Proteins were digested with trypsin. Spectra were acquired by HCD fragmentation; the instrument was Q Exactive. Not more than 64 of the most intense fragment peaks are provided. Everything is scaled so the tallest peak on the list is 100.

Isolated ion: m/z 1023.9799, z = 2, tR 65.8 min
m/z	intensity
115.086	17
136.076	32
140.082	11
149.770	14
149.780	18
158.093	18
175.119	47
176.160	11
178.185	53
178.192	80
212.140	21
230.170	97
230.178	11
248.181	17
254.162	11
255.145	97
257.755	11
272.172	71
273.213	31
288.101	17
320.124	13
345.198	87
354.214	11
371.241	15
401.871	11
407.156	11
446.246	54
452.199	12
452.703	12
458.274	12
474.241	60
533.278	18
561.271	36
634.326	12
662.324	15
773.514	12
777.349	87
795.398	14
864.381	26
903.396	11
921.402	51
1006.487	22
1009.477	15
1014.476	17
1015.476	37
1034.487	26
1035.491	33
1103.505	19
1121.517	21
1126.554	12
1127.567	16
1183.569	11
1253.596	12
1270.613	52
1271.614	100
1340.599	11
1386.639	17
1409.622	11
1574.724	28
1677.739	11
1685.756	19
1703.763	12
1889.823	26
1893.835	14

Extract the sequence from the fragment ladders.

The precursor sits at m/z 1023.9799 with charge 2+, so the neutral mass is 2045.945 Da.

y ladder (C-terminus first), start = water + proton (19.018):
y1 175.119: +156.101 = R
y2 272.172: +97.053 = P
y3 371.241: +99.069 = V
y4 458.274: +87.033 = S
y 795.398: +337.124 = an unassigned stretch
y 1126.554: +331.156 = an unassigned stretch
y 1183.569: +57.015 = G
y 1270.613: +87.044 = S
The gap from the last y ion to the whole peptide (MH+) is 776.34, which corresponds to an unassigned stretch

Reading from the N-terminal end, the b series starts at a proton (1.007):
b1 345.198: +344.191 = D with the terminal +229.16
b2 474.241: +129.043 = E
b3 561.271: +87.030 = S
b4 662.324: +101.053 = T
b5 777.349: +115.025 = D
b6 864.381: +87.032 = S
b7 921.402: +57.021 = G
b8 1034.487: +113.085 = L/I
b9 1121.517: +87.030 = S

b 1121.517 plus y 795.398 differs from the neutral mass plus two protons by 131.04 = M

Result: (+229.16)-DESTDSGLSM[337.124 Da]SVPR, incomplete where a mass is shown. Each L may be isoleucine.

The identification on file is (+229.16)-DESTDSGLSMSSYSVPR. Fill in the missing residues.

The gap of 337.124 is SSY, calculated 337.127.
Its calculated mass is 2045.941 Da, and the precursor gives 2045.945.

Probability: 0.99
Interpreted peaks:
m/z 136.076: immonium Y
m/z 158.093: y1-NH3
m/z 175.119: y1
m/z 230.170: tag ion
m/z 254.162: y2-H2O
m/z 255.145: y2-NH3
m/z 272.172: y2
m/z 345.198: b1
m/z 354.214: y3-NH3
m/z 371.241: y3
m/z 446.246: a2
m/z 458.274: y4
m/z 474.241: b2
m/z 533.278: a3
m/z 561.271: b3
m/z 634.326: a4
m/z 662.324: b4
m/z 777.349: b5
m/z 795.398: y7
m/z 864.381: b6
m/z 903.396: b7-H2O
m/z 921.402: b7
m/z 1006.487: a8
m/z 1034.487: b8
m/z 1035.491: b8 isotope
m/z 1103.505: b9-H2O
m/z 1121.517: b9
m/z 1126.554: y10
m/z 1183.569: y11
m/z 1253.596: y12-NH3
m/z 1270.613: y12